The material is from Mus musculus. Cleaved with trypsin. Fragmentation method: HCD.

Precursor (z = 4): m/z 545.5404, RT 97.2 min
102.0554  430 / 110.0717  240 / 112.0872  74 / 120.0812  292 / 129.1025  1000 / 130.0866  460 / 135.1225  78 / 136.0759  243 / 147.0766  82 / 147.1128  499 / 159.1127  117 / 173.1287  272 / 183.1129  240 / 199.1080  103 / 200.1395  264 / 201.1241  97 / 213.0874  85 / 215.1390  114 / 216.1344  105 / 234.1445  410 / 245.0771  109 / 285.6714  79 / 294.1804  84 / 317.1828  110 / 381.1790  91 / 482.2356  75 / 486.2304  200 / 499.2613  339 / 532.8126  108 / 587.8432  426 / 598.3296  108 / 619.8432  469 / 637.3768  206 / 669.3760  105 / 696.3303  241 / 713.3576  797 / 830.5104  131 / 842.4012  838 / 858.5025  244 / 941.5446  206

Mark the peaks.
147.1128 [y1], 234.1445 [y2], 381.1790 [y3], 532.8126 [y9^2], 619.8432 [y11^2], 669.3760 [y12^2], 499.2613 [b4], 598.3296 [b5], 713.3576 [b6], 842.4012 [b7], 129.1025 [y1-H2O], 130.0866 [y1-NH3], 216.1344 [y2-H2O], 317.1828 [y3-CH4SO], 587.8432 [y11-CH4SO^2], 637.3768 [y12-CH4SO^2], 482.2356 [b4-NH3], 696.3303 [b6-NH3], 200.1395 [a2], 173.1287 [int. SL-CO], 183.1129 [int. SL-H2O], 201.1241 [int. SL], 245.0771 [int. DE], 486.2304 [int. RDVD], 102.0554 [E immonium], 112.0872 [R-NH3 immonium]

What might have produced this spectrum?
1. NLRDVDEVSSLLRTSIM[Oxidation]SK	secure, 99%

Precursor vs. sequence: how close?
Against the calculated m/z of 545.5401, the error is +0.5 ppm.